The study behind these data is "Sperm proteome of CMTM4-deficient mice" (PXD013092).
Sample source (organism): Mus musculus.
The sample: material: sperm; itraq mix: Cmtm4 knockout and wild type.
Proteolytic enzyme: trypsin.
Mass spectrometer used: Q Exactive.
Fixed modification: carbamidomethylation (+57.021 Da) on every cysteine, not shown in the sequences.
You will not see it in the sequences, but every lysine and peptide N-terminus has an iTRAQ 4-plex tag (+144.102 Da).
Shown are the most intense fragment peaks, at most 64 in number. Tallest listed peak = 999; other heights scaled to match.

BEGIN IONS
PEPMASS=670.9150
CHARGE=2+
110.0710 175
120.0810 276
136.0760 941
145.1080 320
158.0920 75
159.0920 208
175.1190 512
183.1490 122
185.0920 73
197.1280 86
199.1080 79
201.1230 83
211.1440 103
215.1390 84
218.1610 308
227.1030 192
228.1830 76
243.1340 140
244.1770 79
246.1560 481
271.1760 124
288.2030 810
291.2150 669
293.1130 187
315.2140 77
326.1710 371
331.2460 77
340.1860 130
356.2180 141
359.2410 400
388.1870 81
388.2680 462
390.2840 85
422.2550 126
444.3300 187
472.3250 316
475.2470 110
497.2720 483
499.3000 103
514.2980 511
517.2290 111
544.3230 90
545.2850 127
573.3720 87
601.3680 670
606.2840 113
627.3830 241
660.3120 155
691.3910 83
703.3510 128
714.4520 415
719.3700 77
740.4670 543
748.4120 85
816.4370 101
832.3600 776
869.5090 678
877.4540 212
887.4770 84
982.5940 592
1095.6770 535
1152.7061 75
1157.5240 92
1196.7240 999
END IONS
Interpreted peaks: 175.1190: y1 | 288.2030: y2 | 514.2980: y4 | 627.3830: y5 | 740.4670: y6 | 869.5090: y7 | 982.5940: y8 | 1095.6770: y9 | 246.1560: b1 | 359.2410: b2 | 472.3250: b3 | 601.3680: b4 | 714.4520: b5 | 158.0920: y1-17 | 271.1760: y2-17 | 497.2720: y4-17 | 218.1610: a1 | 331.2460: a2 | 444.3300: a3 | 573.3720: a4 | 183.1490: int IP-28 | 199.1080: int PE-28 | 211.1440: int IP | 215.1390: int LE-28 | 227.1030: int PE | 243.1340: int LE | 340.1860: int IPE | 356.2180: int LLE | 145.1080: cleaved tag
Suggested sequence: TLLELIPELR - near certain
PTMs: only the fixed ones
Molecular formula: C59[13C]3H109N14[15N]O17
Calculated monoisotopic mass: 1339.8197 Da
Precursor mass error: -3.2 ppm
Explained intensity: 55%
Backbone bonds with an ion: 8 of 9
Taxon: Mus musculus
Measured neutral mass: 1339.815 Da